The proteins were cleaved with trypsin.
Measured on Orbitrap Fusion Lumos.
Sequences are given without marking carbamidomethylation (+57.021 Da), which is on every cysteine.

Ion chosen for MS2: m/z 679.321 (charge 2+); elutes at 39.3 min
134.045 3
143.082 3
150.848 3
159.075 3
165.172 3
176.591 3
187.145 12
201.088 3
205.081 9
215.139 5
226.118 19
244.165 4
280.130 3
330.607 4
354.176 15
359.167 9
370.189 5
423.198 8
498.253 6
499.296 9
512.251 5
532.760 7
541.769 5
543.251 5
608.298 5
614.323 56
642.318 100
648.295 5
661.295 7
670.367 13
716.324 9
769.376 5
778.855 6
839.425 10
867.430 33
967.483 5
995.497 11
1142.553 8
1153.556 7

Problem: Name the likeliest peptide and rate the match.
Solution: DSRPSVPQQSAAD
Chance of being right: 99%

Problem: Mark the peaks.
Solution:
* 642.318 = b6
* 614.323 = a6
* 867.430 = b8
* 226.118 = int(PQ)
* 354.176 = int(PQQ)
* 995.497 = b9
* 205.081 = y2
* 716.324 = y7
* 359.167 = b3
* 532.760 = b10-H2O++
* 1153.556 = b11
* 498.253 = b9++
* 370.189 = b7++
* 543.251 = b5
* 541.769 = b10++
* 143.082 = int(AA)
* 134.045 = y1
* 159.075 = int(SA)

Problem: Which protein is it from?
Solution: Dynein intermediate chain 3, ciliary (g.16401, A0A1B6H019, Cuerna arida), residues 536 to 548.

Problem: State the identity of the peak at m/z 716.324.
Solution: m/z 716.324 corresponds to y7, i.e. the last 7 residues (PQQSAAD), charge 1+.

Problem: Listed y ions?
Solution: y1, y2 and y7.